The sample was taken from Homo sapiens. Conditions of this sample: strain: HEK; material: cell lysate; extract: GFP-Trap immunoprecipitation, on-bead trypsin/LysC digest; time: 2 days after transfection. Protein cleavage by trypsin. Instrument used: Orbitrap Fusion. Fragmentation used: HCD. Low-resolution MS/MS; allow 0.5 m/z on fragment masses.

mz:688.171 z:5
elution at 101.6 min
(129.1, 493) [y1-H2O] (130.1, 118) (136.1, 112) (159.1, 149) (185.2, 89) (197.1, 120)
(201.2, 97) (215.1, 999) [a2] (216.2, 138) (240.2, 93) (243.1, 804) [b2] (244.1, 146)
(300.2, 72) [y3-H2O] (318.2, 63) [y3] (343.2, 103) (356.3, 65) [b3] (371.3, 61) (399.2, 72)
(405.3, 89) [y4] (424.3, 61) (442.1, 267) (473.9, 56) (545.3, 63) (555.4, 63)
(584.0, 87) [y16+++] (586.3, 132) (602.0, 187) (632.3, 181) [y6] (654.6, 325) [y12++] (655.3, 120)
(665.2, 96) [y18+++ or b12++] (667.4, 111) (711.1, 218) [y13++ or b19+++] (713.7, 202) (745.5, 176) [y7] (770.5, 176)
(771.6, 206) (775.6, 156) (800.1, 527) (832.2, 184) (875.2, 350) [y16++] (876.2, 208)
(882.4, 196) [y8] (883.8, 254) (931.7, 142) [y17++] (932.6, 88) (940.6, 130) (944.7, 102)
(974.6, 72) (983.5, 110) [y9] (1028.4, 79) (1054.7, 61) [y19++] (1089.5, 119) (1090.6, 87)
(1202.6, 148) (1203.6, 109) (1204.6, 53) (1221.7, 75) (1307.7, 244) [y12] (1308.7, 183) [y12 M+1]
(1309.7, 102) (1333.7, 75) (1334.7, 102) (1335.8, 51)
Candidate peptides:
* LELSENRIFGGLDMLAEKLPNLTHLNLSGNK [0.90]
Mods: none
Chemical formula: C151H250N42O47S
Share of listed intensity explained: 47%
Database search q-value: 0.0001
Protein match: Acidic leucine-rich nuclear phosphoprotein 32 family member B (ANP32B, Q92688)
Location: 69-99
Taxon: Homo sapiens
Precursor neutral mass: 3435.819 Da
Order not shown by the fragments: L1-E2, S4-L12, D13-M14, A16-L19, P20-L22, N26-L27, G29-K31